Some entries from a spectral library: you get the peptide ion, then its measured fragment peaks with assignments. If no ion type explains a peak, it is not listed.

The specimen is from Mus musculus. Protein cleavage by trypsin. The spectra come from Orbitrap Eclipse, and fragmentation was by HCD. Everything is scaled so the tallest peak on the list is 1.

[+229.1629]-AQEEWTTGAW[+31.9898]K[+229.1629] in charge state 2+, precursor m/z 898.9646
1) 159.091|0.035 [immonium W]
2) 212.103|0.016 [internal TGA-H2O]
3) 230.113|0.019 [internal TGA]
4) 230.170|1.000 [cleaved tag]
5) 273.212|0.154 [a1]
6) 301.207|0.201 [b1]
7) 376.275|0.331 [y1]
8) 387.150|0.021 [internal QEE]
9) 401.271|0.047 [a2]
10) 429.265|0.148 [b2]
11) 530.312|0.099 [a3]
12) 558.307|0.163 [b3]
13) 576.334|0.017 [y2-H2O]
14) 594.343|0.024 [y2]
15) 659.354|0.084 [a4]
16) 687.349|0.206 [b4]
17) 722.403|0.030 [y4]
18) 823.448|0.024 [y5]
19) 845.431|0.067 [a5]
20) 873.426|0.060 [b5]
21) 924.497|0.016 [y6]
22) 956.462|0.021 [b6-H2O]
23) 974.475|0.040 [b6]
24) 1057.514|0.019 [b7-H2O]
25) 1114.534|0.017 [b8-H2O]
26) 1132.544|0.028 [b8]
Probability correct: 90%

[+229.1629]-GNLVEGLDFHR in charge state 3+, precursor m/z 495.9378
1) 110.071|0.149 [immonium H]
2) 120.081|0.037 [immonium F]
3) 143.118|0.052 [internal GL-CO]
4) 158.092|0.040 [y1-NH3]
5) 169.061|0.014 [internal EG-H2O]
6) 171.113|0.016 [internal GL]
7) 175.119|0.258 [y1]
8) 187.071|0.013 [internal EG]
9) 201.123|0.016 [internal VE-CO]
10) 229.118|0.021 [internal VE]
11) 230.126|0.014 [y3++]
12) 230.170|0.054 [cleaved tag]
13) 257.139|0.024 [internal FH-CO]
14) 285.134|0.078 [internal FH]
15) 287.191|0.091 [b1]
16) 287.640|0.015 [y4++]
17) 295.151|0.089 [y2-NH3]
18) 312.178|0.091 [y2]
19) 373.239|0.197 [a2]
20) 400.161|0.024 [internal DFH]
21) 401.234|1.000 [b2]
22) 442.219|0.043 [y3-NH3]
23) 459.246|0.320 [y3]
24) 486.323|0.594 [a3]
25) 514.318|0.871 [b3]
26) 557.246|0.032 [y4-NH3]
27) 574.272|0.179 [y4]
28) 585.391|0.059 [a4]
29) 613.386|0.158 [b4]
30) 687.356|0.034 [y5]
31) 714.434|0.015 [a5]
32) 727.352|0.020 [y6-NH3]
33) 742.428|0.051 [b5]
34) 744.377|0.191 [y6]
35) 799.449|0.059 [b6]
36) 855.409|0.078 [y7-H2O]
37) 873.419|0.202 [y7]
38) 972.487|0.016 [y8]
Probability correct: 99%